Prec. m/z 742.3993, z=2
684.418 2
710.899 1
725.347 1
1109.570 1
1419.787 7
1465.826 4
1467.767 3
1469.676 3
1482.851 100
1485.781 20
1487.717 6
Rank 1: IAQRPGPM[Oxidation]ELVEK
Estimated confidence: 60%
Precursor neutral mass: 1482.784 Da
Interpreted peaks: 1109.570 (b10+)

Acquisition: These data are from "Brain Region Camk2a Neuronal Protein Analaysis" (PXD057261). The sample derives from Mus musculus. The sample: extract: BONCAT-labelled protein enrichment (DBCO beads). Protein cleavage by trypsin. Instrument for these spectra: timsTOF Pro.